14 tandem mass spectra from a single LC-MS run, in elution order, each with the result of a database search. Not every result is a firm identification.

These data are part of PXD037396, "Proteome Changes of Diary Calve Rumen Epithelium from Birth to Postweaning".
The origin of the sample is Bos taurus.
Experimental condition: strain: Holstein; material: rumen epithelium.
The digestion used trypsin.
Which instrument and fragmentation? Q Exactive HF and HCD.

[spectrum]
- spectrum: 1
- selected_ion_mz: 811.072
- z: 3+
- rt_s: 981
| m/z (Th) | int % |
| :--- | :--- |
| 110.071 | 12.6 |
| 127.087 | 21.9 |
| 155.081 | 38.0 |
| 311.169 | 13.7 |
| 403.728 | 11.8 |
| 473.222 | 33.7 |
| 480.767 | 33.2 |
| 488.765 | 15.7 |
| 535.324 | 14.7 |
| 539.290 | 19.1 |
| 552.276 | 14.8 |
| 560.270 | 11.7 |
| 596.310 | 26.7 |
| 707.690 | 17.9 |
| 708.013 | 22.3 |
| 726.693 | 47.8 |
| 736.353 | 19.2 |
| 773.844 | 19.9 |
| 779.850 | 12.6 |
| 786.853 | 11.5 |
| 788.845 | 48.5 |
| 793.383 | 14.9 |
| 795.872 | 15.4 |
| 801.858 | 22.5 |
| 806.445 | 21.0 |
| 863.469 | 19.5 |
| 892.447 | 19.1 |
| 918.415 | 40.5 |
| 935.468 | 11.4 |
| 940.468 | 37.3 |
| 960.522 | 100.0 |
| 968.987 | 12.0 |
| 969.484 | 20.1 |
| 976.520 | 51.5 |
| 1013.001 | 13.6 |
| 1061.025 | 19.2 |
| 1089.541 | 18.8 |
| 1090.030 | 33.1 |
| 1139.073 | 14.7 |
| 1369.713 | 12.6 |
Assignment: GPVGPSGPP(+15.99)GKDGASGHPGPIGPP(+15.99)GPR (doubtful, 30%)
Assigned peaks:
m/z 539.290: y5
m/z 596.310: y6
m/z 806.445: y8
m/z 403.728: y8^2
m/z 863.469: y9
m/z 960.522: y10
m/z 480.767: y10^2
m/z 1369.713: y15
m/z 940.468: y20^2
m/z 968.987: y21^2
m/z 1061.025: y23^2
m/z 1089.541: y24^2
m/z 726.693: y24^3
m/z 1139.073: y25^2
m/z 155.081: b2
m/z 311.169: b4
m/z 552.276: b7
m/z 560.270: b13^2
m/z 736.353: b17^2
m/z 127.087: a2
m/z 110.071: immonium H
m/z 969.484: y21^2 isotope

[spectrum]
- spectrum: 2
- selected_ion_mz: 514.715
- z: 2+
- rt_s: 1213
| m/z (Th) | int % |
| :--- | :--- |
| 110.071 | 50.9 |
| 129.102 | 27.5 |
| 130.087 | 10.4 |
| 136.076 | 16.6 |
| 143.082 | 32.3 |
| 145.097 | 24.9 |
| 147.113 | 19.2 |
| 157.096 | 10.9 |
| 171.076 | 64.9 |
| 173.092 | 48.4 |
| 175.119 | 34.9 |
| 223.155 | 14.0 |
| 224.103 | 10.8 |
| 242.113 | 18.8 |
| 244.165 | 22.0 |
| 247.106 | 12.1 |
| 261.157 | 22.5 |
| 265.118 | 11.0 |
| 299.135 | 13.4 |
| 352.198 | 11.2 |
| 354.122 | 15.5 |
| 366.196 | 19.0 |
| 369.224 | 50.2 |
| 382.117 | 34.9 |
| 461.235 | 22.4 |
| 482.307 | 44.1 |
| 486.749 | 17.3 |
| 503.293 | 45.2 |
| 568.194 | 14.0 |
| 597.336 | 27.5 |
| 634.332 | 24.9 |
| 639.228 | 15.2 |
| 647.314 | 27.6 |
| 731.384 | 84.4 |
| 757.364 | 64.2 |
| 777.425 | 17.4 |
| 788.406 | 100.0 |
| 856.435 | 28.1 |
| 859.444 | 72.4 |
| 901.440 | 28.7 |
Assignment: C(+39.99)THWAEGGK (leaning, 70%)
Assigned peaks:
m/z 147.113: y1
m/z 261.157: y3
m/z 461.235: y5
m/z 647.314: y6
m/z 382.117: b3
m/z 568.194: b4
m/z 639.228: b5
m/z 129.102: y1-H2O
m/z 130.087: y1-NH3
m/z 354.122: a3
m/z 110.071: immonium H

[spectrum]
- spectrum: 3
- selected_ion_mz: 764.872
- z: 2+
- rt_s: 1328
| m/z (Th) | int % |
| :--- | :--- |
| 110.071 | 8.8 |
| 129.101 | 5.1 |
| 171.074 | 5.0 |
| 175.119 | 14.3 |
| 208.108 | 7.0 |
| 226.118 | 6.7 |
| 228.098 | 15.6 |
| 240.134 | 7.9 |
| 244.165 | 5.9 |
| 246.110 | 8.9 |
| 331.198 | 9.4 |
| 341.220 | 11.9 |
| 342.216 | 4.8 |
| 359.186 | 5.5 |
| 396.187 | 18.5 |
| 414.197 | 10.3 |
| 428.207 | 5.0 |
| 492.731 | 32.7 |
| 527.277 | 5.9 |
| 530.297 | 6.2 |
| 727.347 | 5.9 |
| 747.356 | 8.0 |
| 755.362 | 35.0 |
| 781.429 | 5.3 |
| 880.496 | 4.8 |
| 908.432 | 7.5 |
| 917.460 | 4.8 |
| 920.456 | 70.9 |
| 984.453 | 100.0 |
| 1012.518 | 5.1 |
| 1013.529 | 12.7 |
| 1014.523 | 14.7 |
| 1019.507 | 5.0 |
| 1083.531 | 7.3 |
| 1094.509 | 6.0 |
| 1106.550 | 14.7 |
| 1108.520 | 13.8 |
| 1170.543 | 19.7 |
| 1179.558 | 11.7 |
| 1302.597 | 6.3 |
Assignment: STGISVP(+15.99)GPM(+15.99)GPSGPR (doubtful, 15%) or STGISVP(+15.99)GP(+15.99)MGPSGPR (doubtful, 5%) or STGISVP(+15.99)GPMGPSGP(+15.99)R (doubtful, 5%) or STGISVP(+15.99)GPMGP(+15.99)SGPR (doubtful, 5%)
The site of the modification is ambiguous.
Assigned peaks (top candidate):
m/z 175.119: y1
m/z 984.453: y10
m/z 492.731: y10^2
m/z 1083.531: y11
m/z 1170.543: y12
m/z 246.110: b3
m/z 359.186: b4
m/z 920.456: y10-CH4SO
m/z 1106.550: y12-CH4SO
m/z 171.074: b2-H2O
m/z 228.098: b3-H2O
m/z 428.207: b5-H2O
m/z 527.277: b6-H2O
m/z 331.198: a4

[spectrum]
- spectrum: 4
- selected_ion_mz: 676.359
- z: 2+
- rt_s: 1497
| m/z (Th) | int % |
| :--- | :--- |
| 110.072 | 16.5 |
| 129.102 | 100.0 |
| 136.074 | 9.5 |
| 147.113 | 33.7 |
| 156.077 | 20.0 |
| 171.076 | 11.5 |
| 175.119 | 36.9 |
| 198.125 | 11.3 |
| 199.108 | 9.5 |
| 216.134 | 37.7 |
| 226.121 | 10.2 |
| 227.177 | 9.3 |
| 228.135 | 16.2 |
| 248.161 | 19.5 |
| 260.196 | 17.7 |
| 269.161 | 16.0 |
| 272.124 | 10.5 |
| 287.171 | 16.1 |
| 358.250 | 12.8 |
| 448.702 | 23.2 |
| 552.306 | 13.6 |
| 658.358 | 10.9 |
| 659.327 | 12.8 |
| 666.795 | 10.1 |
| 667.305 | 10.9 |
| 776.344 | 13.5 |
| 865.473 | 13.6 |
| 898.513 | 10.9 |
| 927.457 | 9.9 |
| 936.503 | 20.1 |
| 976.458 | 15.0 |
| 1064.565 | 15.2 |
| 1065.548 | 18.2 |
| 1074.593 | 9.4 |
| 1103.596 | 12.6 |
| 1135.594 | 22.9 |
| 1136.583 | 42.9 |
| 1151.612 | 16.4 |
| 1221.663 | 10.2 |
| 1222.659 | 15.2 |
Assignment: SKAEAEALYQ(+0.98)IK (confident, 98%)
Assigned peaks:
m/z 147.113: y1
m/z 260.196: y2
m/z 552.306: y4
m/z 865.473: y7
m/z 936.503: y8
m/z 1065.548: y9
m/z 1136.583: y10
m/z 216.134: b2
m/z 287.171: b3
m/z 129.102: y1-H2O
m/z 198.125: b2-H2O
m/z 199.108: b2-NH3
m/z 269.161: b3-H2O
m/z 272.124: internal-AEA
m/z 136.074: immonium Y

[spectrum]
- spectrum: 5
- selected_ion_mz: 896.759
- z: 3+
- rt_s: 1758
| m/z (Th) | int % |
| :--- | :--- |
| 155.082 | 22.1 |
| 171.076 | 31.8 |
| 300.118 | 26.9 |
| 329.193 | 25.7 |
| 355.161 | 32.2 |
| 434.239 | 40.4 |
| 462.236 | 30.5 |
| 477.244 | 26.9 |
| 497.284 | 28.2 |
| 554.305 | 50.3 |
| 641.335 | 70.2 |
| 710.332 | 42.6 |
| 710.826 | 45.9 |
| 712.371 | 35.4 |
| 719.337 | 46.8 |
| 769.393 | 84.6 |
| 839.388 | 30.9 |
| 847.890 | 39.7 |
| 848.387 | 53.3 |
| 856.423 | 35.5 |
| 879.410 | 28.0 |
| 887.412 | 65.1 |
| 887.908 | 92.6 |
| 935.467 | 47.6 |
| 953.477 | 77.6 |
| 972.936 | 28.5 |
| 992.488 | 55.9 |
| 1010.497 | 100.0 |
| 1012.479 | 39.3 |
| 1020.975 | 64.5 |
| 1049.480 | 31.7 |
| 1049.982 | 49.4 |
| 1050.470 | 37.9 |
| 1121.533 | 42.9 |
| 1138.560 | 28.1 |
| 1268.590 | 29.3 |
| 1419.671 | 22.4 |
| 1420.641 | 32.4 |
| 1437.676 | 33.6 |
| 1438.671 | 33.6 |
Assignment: unidentified

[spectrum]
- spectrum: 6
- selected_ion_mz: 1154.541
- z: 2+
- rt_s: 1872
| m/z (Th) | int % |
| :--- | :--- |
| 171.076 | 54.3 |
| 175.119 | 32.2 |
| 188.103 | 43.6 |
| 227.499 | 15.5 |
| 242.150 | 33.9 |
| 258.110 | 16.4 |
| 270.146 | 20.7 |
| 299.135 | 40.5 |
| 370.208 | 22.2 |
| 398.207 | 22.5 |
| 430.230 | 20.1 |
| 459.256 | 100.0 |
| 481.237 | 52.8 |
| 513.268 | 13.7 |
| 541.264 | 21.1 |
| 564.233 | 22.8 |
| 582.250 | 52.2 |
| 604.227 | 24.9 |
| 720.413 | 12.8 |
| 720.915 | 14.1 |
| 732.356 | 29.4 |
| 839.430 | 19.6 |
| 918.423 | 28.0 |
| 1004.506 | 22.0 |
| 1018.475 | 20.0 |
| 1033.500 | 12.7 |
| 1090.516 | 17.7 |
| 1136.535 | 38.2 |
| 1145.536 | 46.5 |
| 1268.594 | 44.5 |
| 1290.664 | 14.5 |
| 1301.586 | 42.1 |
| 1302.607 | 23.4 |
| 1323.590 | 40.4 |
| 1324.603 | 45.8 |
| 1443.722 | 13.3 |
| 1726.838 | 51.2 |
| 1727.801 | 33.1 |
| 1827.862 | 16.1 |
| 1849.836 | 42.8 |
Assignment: EISHDPSLKPWTASYDPGSAK plus a sodium ion in place of a proton (+21.982 Da), site not determined (tentative, 40%)
Assigned peaks:
m/z 459.256: y5
m/z 1301.586: y12
m/z 1726.838: y16
m/z 1033.500: y19^2
m/z 582.250: b5
m/z 1290.664: b11
m/z 1849.836: b16
m/z 564.233: b5-H2O
m/z 1145.536: p-H2O^2

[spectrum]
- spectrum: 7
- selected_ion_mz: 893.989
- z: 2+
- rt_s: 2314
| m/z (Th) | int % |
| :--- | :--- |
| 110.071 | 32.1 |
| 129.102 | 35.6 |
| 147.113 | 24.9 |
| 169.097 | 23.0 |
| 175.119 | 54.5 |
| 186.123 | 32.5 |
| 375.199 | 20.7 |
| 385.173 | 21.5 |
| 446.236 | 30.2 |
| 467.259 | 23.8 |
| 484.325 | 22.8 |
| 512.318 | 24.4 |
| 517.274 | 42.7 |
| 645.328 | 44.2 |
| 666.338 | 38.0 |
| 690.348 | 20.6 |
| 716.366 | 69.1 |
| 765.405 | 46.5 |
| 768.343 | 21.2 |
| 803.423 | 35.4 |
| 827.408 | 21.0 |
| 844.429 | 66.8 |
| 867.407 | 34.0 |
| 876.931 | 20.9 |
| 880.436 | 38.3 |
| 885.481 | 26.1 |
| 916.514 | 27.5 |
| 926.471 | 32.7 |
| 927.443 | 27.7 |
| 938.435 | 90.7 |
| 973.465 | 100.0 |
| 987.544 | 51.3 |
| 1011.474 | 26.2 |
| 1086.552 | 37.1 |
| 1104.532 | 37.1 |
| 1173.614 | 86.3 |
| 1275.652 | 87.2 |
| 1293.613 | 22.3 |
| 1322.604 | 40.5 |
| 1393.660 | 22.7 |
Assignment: unassigned

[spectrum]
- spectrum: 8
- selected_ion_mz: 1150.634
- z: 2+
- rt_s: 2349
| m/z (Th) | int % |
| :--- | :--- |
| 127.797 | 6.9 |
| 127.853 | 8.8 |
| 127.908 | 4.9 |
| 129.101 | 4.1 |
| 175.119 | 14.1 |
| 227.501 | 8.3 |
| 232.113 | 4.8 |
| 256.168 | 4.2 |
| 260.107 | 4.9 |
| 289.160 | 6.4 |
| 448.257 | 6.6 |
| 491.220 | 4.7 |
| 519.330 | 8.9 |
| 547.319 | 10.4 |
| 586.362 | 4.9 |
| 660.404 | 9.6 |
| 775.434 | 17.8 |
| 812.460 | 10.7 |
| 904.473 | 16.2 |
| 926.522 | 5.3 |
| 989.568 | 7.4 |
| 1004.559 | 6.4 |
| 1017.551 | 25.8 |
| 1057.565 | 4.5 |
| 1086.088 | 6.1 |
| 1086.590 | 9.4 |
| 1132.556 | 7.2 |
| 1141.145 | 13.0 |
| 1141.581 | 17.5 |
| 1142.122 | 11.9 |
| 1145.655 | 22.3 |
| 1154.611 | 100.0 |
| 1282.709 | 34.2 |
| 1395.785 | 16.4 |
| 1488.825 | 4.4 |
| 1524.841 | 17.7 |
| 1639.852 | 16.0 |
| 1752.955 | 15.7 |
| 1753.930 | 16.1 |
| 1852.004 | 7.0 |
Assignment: KYGVVLDEIKPSSAPELQAVR selected as M+1 (confident, 99%)
Assigned peaks:
m/z 175.119: y1
m/z 586.362: y5
m/z 812.460: y7
m/z 1057.565: y10
m/z 1154.611: y11
m/z 1282.709: y12
m/z 1395.785: y13
m/z 1524.841: y14
m/z 1639.852: y15
m/z 1752.955: y16
m/z 1852.004: y17
m/z 926.522: y17^2
m/z 1004.559: y19^2
m/z 1086.088: y20^2
m/z 448.257: b4
m/z 547.319: b5
m/z 660.404: b6
m/z 775.434: b7
m/z 904.473: b8
m/z 1017.551: b9
m/z 1145.655: b10
m/z 519.330: a5
m/z 989.568: a9
m/z 1141.145: p-H2O^2
m/z 1086.590: y20^2 isotope

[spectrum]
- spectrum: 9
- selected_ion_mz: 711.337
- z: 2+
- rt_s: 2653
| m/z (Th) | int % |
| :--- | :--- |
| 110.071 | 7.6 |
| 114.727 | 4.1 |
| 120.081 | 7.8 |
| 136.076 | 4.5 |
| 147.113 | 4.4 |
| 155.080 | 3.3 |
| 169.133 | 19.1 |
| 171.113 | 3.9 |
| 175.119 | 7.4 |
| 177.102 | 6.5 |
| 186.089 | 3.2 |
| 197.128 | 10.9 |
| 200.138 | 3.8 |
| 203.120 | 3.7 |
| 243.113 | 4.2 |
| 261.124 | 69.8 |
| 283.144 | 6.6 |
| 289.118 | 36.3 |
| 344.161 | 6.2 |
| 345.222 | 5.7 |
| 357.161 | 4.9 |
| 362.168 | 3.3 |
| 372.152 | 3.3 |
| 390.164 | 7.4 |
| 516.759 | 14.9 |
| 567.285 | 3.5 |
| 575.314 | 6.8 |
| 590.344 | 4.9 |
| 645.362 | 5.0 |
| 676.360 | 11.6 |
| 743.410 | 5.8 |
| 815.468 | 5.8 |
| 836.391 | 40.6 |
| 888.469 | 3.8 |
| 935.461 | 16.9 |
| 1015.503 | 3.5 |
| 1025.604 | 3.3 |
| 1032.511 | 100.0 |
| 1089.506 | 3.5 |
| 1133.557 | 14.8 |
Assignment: (+26.02)-DFTPVC(+57.02)TTELGR (leaning, 75%)
Assigned peaks:
m/z 175.119: y1
m/z 345.222: y3
m/z 575.314: y5
m/z 676.360: y6
m/z 836.391: y7
m/z 935.461: y8
m/z 1032.511: y9
m/z 516.759: y9^2
m/z 1133.557: y10
m/z 567.285: y10^2
m/z 289.118: b2
m/z 390.164: b3
m/z 372.152: b3-H2O
m/z 261.124: a2
m/z 362.168: a3
m/z 169.133: internal-PV-CO
m/z 171.113: internal-LG
m/z 197.128: internal-PV
m/z 120.081: immonium F

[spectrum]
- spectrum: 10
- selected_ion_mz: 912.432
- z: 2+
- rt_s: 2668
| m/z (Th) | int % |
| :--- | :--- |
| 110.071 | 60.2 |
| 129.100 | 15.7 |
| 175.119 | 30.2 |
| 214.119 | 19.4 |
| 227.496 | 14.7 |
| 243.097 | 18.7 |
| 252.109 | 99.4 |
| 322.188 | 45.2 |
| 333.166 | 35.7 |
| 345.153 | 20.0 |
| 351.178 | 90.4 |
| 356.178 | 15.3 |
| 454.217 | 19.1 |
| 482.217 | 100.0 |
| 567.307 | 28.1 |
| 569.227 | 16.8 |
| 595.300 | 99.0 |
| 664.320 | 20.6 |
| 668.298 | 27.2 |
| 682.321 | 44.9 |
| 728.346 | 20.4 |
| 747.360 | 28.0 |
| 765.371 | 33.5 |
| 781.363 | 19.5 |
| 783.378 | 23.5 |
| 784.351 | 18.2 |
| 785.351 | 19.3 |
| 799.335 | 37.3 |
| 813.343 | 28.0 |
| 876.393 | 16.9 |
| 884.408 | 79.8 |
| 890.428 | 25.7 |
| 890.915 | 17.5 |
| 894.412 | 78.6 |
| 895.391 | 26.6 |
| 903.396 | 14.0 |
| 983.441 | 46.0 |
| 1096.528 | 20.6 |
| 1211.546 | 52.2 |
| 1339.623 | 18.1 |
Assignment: (+26.02)-TDLEKDIVSDTSGDFR (fairly confident, 85%)
Assigned peaks:
m/z 175.119: y1
m/z 322.188: y2
m/z 682.321: y6
m/z 983.441: y9
m/z 1096.528: y10
m/z 1211.546: y11
m/z 1339.623: y12
m/z 243.097: b2
m/z 356.178: b3
m/z 728.346: b6
m/z 595.300: b5-H2O

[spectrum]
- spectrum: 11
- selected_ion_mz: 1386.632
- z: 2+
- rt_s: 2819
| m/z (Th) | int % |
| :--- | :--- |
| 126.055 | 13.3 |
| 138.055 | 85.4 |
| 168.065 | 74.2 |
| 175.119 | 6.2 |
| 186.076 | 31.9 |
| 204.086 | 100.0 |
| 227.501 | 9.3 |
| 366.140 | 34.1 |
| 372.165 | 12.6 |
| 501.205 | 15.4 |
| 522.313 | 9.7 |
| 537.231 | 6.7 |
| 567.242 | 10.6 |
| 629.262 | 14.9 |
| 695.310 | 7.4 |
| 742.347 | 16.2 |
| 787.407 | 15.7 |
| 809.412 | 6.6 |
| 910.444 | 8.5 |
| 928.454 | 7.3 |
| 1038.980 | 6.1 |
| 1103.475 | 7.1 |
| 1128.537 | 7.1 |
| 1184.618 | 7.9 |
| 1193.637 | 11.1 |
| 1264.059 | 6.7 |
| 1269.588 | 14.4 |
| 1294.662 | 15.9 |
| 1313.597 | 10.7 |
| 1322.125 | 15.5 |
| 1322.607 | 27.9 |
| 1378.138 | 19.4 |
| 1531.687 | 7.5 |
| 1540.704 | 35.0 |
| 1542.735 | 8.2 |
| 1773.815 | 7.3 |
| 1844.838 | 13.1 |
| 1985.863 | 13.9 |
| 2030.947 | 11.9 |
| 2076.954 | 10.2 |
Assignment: AYHEQLSVAEITNAC(+57.02)FEPANQMVK + a sodium ion in place of a proton (+21.982 Da) (site open) (fairly confident, 90%)
Assigned peaks:
m/z 787.407: y7
m/z 1531.687: y13
m/z 1773.815: y15
m/z 1844.838: y16
m/z 2030.947: y18
m/z 1269.588: y22^2
m/z 372.165: b3
m/z 501.205: b4
m/z 629.262: b5
m/z 742.347: b6
m/z 928.454: b8
m/z 1128.537: b10
m/z 1985.863: b17
m/z 1264.059: b22^2
m/z 1313.597: b23^2
m/z 910.444: b8-H2O
m/z 1378.138: p-NH3^2

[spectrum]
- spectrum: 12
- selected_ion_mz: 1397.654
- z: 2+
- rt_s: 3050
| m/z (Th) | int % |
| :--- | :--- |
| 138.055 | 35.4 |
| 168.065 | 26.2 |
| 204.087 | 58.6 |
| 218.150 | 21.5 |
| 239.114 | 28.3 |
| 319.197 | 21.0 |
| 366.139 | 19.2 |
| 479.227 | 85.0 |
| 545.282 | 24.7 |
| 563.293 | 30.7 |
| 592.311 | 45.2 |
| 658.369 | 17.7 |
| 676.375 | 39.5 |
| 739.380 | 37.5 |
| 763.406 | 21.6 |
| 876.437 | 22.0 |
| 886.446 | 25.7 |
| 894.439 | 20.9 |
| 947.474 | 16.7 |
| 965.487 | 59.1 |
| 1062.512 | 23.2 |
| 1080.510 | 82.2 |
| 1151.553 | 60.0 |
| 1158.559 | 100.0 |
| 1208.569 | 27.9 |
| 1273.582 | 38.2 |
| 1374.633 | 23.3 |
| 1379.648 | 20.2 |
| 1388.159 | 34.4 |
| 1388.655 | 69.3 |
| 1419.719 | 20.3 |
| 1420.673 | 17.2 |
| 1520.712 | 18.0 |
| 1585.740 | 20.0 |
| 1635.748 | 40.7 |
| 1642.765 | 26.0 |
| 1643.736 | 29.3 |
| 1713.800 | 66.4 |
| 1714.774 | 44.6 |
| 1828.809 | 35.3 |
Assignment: HTGPGLLSMANSGPNTNGSQFFLTCDK (tentative, 60%)
Assigned peaks:
m/z 239.114: b2
m/z 563.293: b6
m/z 676.375: b7
m/z 763.406: b8
m/z 894.439: b9
m/z 965.487: b10
m/z 545.282: b6-H2O
m/z 658.369: b7-H2O
m/z 876.437: b9-H2O
m/z 947.474: b10-H2O
m/z 1062.512: b11-NH3
m/z 1388.655: p-H2O^2

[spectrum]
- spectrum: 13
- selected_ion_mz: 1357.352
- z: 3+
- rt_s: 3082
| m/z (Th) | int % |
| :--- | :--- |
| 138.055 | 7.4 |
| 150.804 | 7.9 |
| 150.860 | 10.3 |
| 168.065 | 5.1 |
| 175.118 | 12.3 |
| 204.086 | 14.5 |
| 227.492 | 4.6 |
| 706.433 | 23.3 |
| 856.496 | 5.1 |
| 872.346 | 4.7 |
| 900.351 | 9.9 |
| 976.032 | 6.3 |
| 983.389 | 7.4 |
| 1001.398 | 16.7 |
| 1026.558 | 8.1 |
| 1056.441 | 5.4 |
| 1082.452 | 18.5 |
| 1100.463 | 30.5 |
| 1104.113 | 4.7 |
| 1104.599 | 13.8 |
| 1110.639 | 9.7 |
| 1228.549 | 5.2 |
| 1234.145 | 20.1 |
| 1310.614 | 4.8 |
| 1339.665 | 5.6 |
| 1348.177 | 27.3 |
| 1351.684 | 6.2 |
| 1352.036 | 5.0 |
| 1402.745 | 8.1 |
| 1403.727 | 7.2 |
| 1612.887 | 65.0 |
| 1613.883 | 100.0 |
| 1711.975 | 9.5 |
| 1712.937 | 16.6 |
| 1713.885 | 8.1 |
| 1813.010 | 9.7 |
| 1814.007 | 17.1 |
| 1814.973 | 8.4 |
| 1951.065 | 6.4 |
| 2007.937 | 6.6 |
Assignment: KLHDEEIQELQAQIQEQHVQIDMDVSKPDLTAALR selected as M+1 (doubtful, 10%) or KLHDEEIQELQAQIQEQHVQ(+0.98)IDMDVSKPDLTAALR (doubtful, 5%) or KLHDEEIQELQAQ(+0.98)IQEQHVQIDMDVSKPDLTAALR (doubtful, 5%) or KLHDEEIQ(+0.98)ELQAQIQEQHVQIDMDVSKPDLTAALR (doubtful, 5%)
Assigned peaks (top candidate):
m/z 175.118: y1
m/z 856.496: y8

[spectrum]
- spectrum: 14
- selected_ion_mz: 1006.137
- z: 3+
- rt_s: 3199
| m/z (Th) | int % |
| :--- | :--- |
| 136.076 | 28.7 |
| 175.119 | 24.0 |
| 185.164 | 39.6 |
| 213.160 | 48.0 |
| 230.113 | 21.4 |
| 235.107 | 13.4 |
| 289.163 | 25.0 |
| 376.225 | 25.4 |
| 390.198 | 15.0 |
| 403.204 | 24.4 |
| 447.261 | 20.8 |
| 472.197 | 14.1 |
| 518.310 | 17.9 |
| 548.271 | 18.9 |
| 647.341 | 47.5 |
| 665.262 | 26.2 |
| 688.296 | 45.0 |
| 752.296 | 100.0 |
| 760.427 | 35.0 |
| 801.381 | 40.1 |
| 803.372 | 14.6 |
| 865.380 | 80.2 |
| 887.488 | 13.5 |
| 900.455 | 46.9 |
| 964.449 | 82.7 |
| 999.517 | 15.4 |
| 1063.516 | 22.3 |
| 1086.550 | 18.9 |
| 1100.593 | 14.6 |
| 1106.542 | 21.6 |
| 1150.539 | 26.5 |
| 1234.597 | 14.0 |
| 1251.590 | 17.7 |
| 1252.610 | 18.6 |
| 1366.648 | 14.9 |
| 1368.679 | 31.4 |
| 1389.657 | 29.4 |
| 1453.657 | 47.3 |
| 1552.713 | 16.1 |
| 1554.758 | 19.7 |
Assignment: VLYAAELSQMQTQ(+0.98)VSDTSVVLSM(+15.99)DNNR (doubtful, 20%) or VLYAAELSQMQ(+0.98)TQVSDTSVVLSM(+15.99)DNNR (doubtful, 15%)
The site of the modification is ambiguous.
Assigned peaks (top candidate):
m/z 175.119: y1
m/z 289.163: y2
m/z 403.204: y3
m/z 665.262: y5
m/z 752.296: y6
m/z 865.380: y7
m/z 964.449: y8
m/z 1063.516: y9
m/z 1150.539: y10
m/z 1251.590: y11
m/z 1366.648: y12
m/z 1453.657: y13
m/z 1552.713: y14
m/z 213.160: b2
m/z 376.225: b3
m/z 447.261: b4
m/z 647.341: b6
m/z 760.427: b7
m/z 1106.542: b10
m/z 1234.597: b11
m/z 688.296: y6-CH4SO
m/z 801.381: y7-CH4SO
m/z 900.455: y8-CH4SO
m/z 999.517: y9-CH4SO
m/z 1086.550: y10-CH4SO
m/z 1389.657: y13-CH4SO
m/z 185.164: a2
m/z 230.113: internal-QT
m/z 235.107: internal-YA
m/z 136.076: immonium Y